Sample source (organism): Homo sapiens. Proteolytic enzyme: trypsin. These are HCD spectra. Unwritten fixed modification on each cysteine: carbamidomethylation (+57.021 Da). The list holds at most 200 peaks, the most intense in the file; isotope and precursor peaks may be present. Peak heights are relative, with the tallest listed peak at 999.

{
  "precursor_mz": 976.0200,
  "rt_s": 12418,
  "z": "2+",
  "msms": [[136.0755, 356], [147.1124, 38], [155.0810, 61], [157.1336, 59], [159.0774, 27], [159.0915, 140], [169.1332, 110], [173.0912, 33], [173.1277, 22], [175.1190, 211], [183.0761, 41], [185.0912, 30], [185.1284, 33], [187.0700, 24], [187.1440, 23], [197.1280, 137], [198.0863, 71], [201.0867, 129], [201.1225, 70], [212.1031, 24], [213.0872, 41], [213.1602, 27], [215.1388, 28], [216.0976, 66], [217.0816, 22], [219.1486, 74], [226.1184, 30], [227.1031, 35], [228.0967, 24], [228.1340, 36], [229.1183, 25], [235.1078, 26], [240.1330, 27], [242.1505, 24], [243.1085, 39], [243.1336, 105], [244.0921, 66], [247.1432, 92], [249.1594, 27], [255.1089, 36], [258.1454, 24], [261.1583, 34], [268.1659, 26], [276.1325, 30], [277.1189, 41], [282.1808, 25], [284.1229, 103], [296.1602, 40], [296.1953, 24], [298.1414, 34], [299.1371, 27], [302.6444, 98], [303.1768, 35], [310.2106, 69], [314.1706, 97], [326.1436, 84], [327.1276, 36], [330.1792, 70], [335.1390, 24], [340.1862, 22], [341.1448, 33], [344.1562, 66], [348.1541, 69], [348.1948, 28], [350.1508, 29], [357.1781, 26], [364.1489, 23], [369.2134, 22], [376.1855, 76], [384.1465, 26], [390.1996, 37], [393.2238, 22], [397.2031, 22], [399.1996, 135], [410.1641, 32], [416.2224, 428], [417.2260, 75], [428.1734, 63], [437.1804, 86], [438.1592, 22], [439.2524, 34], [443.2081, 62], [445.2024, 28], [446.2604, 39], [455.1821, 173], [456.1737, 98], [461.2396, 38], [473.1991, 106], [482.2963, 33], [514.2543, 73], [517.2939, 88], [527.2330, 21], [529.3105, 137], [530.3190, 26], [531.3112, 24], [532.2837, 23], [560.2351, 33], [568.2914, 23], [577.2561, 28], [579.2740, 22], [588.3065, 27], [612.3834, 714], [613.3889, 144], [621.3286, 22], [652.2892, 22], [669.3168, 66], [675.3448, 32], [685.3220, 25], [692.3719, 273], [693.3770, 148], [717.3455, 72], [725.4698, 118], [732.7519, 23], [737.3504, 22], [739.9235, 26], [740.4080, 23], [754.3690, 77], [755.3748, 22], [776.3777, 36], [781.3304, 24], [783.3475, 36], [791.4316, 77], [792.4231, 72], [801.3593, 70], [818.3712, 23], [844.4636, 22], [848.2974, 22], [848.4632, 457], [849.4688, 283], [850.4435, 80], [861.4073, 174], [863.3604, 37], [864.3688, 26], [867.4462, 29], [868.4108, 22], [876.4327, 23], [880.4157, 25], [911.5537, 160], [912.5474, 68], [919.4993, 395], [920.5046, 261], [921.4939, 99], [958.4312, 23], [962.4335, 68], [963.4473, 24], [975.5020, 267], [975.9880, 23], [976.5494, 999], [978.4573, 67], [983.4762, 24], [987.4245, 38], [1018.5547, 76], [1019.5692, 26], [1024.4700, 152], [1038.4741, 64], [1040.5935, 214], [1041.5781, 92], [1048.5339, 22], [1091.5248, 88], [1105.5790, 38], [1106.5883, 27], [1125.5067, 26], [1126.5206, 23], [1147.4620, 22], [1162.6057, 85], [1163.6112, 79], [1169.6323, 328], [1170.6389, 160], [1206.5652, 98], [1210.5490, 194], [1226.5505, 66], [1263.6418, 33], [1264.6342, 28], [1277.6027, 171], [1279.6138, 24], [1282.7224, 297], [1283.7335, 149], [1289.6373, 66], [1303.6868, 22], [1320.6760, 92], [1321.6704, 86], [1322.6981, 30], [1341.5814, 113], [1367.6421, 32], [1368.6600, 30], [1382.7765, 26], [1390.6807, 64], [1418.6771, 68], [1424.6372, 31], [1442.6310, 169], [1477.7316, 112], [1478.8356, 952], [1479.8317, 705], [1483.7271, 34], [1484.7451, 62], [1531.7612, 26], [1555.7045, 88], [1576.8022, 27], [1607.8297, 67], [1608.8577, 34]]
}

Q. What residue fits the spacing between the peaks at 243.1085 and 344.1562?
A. The match is threonine (T): gap 101.0477, residue mass 101.0477.

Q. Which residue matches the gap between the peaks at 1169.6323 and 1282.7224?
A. The gap is 113.0901, which matches leucine or isoleucine (L/I), residue mass 113.0841.

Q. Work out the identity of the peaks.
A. {"175.1190": "y1 +R", "303.1768": "y2 +Q", "612.3834": "y5 +PVL", "725.4698": "y6 +I", "911.5537": "y7 +W", "1040.5935": "y8 +E", "1169.6323": "y9 +E", "1282.7224": "y10 +L", "1478.8356": "y12 +PV", "739.9235": "y12(2+)", "243.1085": "b3 +AGN", "344.1562": "b4 +T", "473.1991": "b5 +E", "669.3168": "b7 +PV", "326.1436": "b4-18", "327.1276": "b4-17", "456.1737": "b5-17", "652.2892": "b7-17", "445.2024": "a5", "310.2106": "internal-PVL", "439.2524": "internal-EPVL", "159.0915": "immonium W", "613.3889": "y5 M+1", "1170.6389": "y9 M+1", "1283.7335": "y10 M+1", "1479.8317": "y12 M+1"}

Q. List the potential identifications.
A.
1) AGNTEPVLEEWIPVLQR, probability 99%